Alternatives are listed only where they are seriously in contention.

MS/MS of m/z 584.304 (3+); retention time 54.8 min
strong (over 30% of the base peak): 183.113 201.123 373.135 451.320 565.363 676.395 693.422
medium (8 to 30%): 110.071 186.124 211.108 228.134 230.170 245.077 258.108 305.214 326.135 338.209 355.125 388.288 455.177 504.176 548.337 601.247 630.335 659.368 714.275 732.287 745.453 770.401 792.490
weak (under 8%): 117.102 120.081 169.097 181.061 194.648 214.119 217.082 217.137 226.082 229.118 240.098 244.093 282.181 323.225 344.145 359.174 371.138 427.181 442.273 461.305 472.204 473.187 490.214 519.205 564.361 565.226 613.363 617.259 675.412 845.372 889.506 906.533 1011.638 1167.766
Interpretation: EVDEQMLNVQNK[TMTpro]
Certainty: confident
Not ruled out: n/a
Modifications: a TMTpro tag on K12; Molecular formula: C67[13C]7H124N18[15N]2O26S; Theoretical neutral mass: 1749.8892 Da; Matched intensity: 72%; Residues the ladder does not order: E1-V2
Matched peaks:
ion	m/z
y2	565.363
y1	451.320
y3-17	676.395
y3	693.422
a2	201.123
int(DEQ)	373.135
int(DE)	245.077
cleaved tag	305.214
b6	732.287
int(LN)	228.134
b6-18	714.275
b5	601.247
b3-18	326.135
b2-18	211.108
int(NV-28)	186.124
y2-17	548.337
b4-18	455.177
int(DEQM)	504.176
int(DEQ-18)	355.125
y4	792.490
int(EQ)	258.108
int(MLN)	359.174
y5	906.533
y3-18	675.412
b7	845.372
int(VDEQ)	472.204
int(DE-28)	217.082
b2	229.118
int(NV)	214.119
int(EQ-18)	240.098
y5-17	889.506
b4	473.187
b3	344.145

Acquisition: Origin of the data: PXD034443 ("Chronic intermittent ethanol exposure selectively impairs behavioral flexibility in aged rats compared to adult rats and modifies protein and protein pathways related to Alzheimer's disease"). Source organism: Rattus norvegicus. Cleavage enzyme: trypsin. Instrument: Q Exactive HF.